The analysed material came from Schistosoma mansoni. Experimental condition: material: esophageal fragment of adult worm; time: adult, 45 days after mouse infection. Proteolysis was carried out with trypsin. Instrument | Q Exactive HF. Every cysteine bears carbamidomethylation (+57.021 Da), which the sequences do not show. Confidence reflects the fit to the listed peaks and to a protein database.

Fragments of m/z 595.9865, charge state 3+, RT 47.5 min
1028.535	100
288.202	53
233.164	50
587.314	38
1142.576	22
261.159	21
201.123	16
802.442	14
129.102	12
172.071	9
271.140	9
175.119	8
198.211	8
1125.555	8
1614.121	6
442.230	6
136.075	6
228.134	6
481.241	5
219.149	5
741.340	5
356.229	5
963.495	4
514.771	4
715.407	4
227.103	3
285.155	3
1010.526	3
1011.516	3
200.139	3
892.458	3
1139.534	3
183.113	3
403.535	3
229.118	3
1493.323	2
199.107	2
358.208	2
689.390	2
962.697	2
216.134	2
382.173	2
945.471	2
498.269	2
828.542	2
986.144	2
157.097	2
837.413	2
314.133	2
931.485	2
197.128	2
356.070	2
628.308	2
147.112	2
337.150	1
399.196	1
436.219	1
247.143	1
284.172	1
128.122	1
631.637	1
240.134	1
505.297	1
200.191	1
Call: IFVGNLNPESKPSDLR
P(correct): 99%
PTMs: none; Calculated monoisotopic mass: 1784.9421 Da; Intensity explained: 83%; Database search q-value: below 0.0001; From protein: Putative rna binding motif protein 4,lark (G4V7B4); Protein positions: 4-19; Organism: Schistosoma mansoni; Precursor neutral mass: 1784.938 Da; Residues whose order the peaks leave open: I1-F2, V3-L6, P12-D14
What each peak is:
1028.535	100 (y(9))
288.202	53 (y(2))
233.164	50 (a(2))
587.314	38 (y(5))
1142.576	22 (y(10))
261.159	21 (b(2))
201.123	16 (DL-CO internal)
802.442	14 (y(7))
129.102	12 (VG-CO internal)
172.071	9 (GN internal)
271.140	9 (VGN internal)
175.119	8 (y(1))
198.211	8 (?)
1125.555	8 (y(10)-NH3)
1614.121	6 (?)
442.230	6 (PESK internal)
136.075	6 (?)
228.134	6 (NL internal)
481.241	5 (?)
219.149	5 (FV-CO internal)
741.340	5 (?)
356.229	5 (?)
963.495	4 (?)
514.771	4 (y(9)++)
715.407	4 (y(6))
227.103	3 (PE internal)
285.155	3 (y(5)-H2O++)
1010.526	3 (y(9)-H2O)
1011.516	3 (y(9)-NH3)
200.139	3 (NL-CO internal)
892.458	3 (?)
1139.534	3 (?)
183.113	3 (?)
403.535	3 (?)
229.118	3 (DL internal)
1493.323	2 (?)
199.107	2 (PE-CO internal)
358.208	2 (y(6)++)
689.390	2 (?)
962.697	2 (?)
216.134	2 (SK internal)
382.173	2 (?)
945.471	2 (?)
498.269	2 (?)
828.542	2 (?)
986.144	2 (?)
157.097	2 (VG internal)
837.413	2 (?)
314.133	2 (PES internal)
931.485	2 (y(8))
197.128	2 (?)
356.070	2 (?)
628.308	2 (?)
147.112	2 (?)
337.150	1 (?)
399.196	1 (GNLN internal)
436.219	1 (?)
247.143	1 (FV internal)
284.172	1 (?)
128.122	1 (?)
631.637	1 (?)
240.134	1 (?)
505.297	1 (?)
200.191	1 (?)